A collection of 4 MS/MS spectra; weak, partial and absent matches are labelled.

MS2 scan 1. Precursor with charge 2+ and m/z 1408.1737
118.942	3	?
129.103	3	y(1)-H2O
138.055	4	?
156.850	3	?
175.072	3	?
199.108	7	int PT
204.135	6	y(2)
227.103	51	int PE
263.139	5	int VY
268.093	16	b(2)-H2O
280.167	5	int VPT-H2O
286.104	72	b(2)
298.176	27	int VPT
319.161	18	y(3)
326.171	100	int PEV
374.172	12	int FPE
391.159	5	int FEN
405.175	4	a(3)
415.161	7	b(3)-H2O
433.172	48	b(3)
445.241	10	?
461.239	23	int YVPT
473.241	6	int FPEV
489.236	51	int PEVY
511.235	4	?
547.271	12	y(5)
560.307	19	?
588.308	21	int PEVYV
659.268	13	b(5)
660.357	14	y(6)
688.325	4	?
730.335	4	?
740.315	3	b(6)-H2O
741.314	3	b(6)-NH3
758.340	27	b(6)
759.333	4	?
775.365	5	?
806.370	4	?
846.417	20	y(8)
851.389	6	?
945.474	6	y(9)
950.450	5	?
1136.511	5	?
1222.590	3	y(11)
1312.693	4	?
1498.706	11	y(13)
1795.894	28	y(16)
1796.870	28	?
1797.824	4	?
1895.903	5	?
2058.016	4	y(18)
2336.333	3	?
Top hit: [+42.0106]-DQFPEVYVPTVFENYVADIEVDGK (more likely than not)
Neutral mass: 2814.333 Da

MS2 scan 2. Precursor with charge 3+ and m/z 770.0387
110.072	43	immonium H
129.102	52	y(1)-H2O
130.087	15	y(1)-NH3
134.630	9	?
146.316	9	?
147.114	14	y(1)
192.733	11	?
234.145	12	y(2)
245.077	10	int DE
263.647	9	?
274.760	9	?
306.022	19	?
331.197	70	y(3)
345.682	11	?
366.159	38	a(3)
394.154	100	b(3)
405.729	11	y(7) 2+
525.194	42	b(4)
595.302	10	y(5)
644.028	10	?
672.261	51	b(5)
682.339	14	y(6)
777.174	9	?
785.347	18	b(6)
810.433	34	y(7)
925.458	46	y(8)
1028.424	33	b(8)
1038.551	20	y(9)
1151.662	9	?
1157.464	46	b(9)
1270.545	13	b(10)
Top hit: C[+39.9949]LHMFLQDEIIDKSYTPSK (more likely than not)
Neutral mass: 2307.094 Da

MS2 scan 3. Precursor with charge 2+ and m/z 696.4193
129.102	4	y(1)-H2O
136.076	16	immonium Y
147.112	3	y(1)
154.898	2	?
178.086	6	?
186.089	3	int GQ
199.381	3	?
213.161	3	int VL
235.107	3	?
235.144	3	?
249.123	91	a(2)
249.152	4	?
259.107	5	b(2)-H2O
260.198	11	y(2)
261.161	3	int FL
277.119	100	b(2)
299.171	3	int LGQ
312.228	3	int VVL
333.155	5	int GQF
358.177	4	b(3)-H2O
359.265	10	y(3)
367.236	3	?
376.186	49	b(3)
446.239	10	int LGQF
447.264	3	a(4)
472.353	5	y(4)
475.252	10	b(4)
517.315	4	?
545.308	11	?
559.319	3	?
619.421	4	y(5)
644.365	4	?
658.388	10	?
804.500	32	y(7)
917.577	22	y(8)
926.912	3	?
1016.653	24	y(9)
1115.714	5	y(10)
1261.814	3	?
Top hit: [+42.0106]-AYVVLGQFLVLK (highly likely)
Share of listed intensity explained: 87%; Neutral mass: 1390.824 Da; Stretches of unproven order: A1-Y2, G6-Q7

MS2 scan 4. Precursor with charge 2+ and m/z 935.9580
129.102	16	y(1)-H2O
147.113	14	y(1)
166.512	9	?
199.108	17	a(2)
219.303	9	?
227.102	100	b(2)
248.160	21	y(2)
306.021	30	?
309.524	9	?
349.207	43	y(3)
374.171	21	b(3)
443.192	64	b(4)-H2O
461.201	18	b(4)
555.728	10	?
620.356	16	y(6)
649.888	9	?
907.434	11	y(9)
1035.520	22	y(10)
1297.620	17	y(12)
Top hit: [+26.0157]-EAFSLFDKDGDGTITTK (highly likely)
Share of listed intensity explained: 83%; Neutral mass: 1869.901 Da; Stretches of unproven order: E1-A2, F6-D7, D9-D11, G12-I14

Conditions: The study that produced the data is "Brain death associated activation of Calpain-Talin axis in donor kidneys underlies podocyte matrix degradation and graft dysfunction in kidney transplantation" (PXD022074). Sample source (organism): Homo sapiens. Enzymatic digestion was performed using trypsin. Measured on Q Exactive HF.